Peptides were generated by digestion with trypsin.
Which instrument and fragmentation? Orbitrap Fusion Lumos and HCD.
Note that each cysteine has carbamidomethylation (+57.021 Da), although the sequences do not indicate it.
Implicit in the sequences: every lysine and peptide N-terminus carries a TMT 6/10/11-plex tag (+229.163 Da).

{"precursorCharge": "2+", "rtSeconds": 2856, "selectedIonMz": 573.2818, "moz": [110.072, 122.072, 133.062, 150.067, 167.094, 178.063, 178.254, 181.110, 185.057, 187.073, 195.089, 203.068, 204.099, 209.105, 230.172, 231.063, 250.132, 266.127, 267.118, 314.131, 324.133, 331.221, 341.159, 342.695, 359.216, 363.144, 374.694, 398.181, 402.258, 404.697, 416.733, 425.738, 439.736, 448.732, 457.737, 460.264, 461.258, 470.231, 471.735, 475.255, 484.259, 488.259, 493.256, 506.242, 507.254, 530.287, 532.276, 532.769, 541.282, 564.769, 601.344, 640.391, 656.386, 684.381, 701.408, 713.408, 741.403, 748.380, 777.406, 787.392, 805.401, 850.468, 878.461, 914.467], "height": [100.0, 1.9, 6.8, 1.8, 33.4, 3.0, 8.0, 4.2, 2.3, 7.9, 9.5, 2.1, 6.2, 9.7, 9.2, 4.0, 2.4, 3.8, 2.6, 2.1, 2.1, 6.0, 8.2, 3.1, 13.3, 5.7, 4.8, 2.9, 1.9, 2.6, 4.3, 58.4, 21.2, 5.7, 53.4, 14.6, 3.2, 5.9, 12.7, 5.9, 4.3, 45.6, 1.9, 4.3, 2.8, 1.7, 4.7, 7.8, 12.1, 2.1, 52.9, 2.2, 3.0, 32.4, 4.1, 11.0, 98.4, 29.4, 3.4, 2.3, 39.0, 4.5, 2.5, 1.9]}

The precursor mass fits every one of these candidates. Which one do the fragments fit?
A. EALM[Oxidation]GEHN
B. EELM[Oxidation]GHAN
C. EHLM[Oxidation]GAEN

B; EELM[Oxidation]GHAN. b and y ion matches: 3 for A, 11 for B and 3 for C.

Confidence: secure, 99%
Peaks accounted for: 133.062 -> y1; 204.099 -> y2; 341.159 -> y3; 398.181 -> y4; 359.216 -> b1; 488.259 -> b2; 601.344 -> b3; 748.380 -> b4; 805.401 -> b5; 471.735 -> b6 2+; 507.254 -> b7 2+; 187.073 -> y2-NH3; 324.133 -> y3-NH3; 684.381 -> b4-CH4SO; 741.403 -> b5-CH4SO; 787.392 -> b5-H2O; 878.461 -> b6-CH4SO; 331.221 -> a1; 460.264 -> a2; 777.406 -> a5; 541.282 -> precursor-CH4SO 2+; 564.769 -> precursor-NH3 2+; 167.094 -> int. GH-CO; 181.110 -> int. HA-CO; 195.089 -> int. GH; 209.105 -> int. HA; 266.127 -> int. GHA; 110.072 -> immonium H; 230.172 -> cleaved tag